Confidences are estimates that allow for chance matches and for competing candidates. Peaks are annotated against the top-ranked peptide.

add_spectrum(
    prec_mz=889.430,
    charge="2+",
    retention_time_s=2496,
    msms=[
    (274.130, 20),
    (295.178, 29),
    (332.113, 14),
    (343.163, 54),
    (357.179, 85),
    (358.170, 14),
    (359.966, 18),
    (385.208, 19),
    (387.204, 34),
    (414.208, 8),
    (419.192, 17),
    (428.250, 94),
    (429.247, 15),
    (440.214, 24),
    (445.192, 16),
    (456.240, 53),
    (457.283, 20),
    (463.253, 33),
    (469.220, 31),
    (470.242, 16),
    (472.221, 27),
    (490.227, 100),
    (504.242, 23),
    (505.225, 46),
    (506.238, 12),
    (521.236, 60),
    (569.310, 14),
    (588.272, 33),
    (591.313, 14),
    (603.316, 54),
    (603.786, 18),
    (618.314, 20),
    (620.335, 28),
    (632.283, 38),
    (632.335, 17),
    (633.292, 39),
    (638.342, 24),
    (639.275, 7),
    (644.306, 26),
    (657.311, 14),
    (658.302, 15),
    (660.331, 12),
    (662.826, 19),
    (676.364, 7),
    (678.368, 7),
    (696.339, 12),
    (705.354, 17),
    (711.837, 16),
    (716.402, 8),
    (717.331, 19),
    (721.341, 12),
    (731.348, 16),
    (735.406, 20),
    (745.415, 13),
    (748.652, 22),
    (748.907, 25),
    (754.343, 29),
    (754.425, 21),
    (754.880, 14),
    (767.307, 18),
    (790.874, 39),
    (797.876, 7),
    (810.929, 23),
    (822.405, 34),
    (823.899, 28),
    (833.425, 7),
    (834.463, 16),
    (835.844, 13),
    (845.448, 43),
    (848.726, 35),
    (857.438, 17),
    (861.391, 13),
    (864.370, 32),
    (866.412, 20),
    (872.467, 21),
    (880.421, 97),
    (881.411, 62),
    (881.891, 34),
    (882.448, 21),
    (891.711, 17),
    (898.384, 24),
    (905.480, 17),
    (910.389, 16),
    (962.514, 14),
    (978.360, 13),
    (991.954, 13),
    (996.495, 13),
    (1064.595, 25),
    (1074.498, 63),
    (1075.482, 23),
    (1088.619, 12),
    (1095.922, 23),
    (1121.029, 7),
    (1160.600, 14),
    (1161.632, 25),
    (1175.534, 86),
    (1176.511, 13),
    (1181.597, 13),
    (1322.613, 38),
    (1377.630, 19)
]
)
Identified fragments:
  469.220 y3 +YMR
  632.283 y4 +Y
  731.348 y5 +V
  1074.498 y8 +N(+0.98)DI
  1175.534 y9 +T
  588.272 y9(2+)
  1322.613 y10 +F
  357.179 b4
  456.240 b5 +V
  603.316 b6 +F
  428.250 a5
  880.421 precursor-H2O(2+)
  343.163 int(AGDV)
  419.192 int(GDVF)
  445.192 int(TN(+0.98)DI)
Potential peptides:
- IAGDVFTN(+0.98)DIVYYMR (90%)
Chemical formula: C81H120N18O25S
Calculated monoisotopic mass: 1776.8393 Da
Intensity explained: 30%
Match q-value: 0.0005
Neutral mass: 1776.845 Da

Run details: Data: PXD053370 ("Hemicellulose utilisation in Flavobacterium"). Taxon: Flavobacterium sp. F52. Recorded for this sample: material: whole cells; medium: minimal A medium with glucose. The protease here was trypsin. Acquisition instrument: Orbitrap Fusion.